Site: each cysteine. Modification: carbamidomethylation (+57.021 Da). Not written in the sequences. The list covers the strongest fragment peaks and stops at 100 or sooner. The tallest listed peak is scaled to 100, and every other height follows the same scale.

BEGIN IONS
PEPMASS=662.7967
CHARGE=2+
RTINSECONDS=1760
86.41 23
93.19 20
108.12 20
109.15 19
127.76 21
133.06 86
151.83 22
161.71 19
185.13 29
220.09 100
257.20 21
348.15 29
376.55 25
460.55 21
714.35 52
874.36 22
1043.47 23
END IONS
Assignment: ALTESTSSAEQSN (0.85)
PTMs: none; Elemental formula: C51H85N15O26; Mass error: -0.1 ppm; Intensity explained: 44%; Source protein: Glutamate decarboxylase (CNAG_05260, J9VJW5); Residues: 395-407; Cleavage: one end was not made by the enzyme
Fragment ions: y1 = 133.06, b2 = 185.13, y2 = 220.09, y3 = 348.15

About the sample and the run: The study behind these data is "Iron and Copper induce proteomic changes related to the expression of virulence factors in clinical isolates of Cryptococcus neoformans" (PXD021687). The sample analysed here came from Cryptococcus neoformans VNI. Experimental condition: strain: clinical isolate 2807 (VNI); material: cytoplasmic protein extract of yeast cells; medium: minimal medium. The enzyme used for digestion was trypsin. Note that the instrument was Q Exactive HF.